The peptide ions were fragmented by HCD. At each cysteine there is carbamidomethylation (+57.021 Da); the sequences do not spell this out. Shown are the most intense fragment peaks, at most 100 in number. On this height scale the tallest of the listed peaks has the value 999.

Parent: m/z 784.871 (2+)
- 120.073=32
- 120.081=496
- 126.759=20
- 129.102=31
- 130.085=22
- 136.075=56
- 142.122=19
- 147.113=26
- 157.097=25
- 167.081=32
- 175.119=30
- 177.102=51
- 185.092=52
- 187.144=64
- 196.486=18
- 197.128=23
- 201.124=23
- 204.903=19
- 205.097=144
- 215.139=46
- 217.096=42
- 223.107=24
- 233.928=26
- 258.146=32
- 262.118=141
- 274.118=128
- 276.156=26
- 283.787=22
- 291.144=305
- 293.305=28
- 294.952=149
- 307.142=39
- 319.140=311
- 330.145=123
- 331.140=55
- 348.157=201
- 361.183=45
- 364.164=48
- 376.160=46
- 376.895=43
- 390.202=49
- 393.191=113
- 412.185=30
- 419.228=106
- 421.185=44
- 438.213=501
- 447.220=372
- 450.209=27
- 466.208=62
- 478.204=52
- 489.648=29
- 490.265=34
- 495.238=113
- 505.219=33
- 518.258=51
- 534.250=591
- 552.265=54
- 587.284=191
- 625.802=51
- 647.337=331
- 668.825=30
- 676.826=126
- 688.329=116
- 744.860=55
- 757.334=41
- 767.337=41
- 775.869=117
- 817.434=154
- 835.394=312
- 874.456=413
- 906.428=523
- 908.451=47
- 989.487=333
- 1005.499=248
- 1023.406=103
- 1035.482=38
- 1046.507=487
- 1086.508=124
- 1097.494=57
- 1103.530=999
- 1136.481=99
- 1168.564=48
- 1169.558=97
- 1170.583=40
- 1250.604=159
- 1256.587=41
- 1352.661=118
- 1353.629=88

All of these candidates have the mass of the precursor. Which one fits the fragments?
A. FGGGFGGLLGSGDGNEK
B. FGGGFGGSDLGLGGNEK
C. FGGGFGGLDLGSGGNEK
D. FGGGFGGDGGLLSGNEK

Candidate D.

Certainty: firm
Marked peaks:
imm F 120.081
y1-H2O 129.102
y1-NH3 130.085
y1 147.113
a2 177.102
LS internal 201.124
b2 205.097
y2-H2O 258.146
b3 262.118
y2 276.156
a4 291.144
b4 319.140
y3 390.202
a5 438.213
y4 447.220
b5 466.208
b6-H2O 505.219
y5 534.250
y12++ 552.265
y13++ 625.802
y6 647.337
prec-H2O++ 775.869
y8 817.434
y9 874.456
y10 989.487
b12 1035.482
y11 1046.507
y12-NH3 1086.508
y12 1103.530
y13 1250.604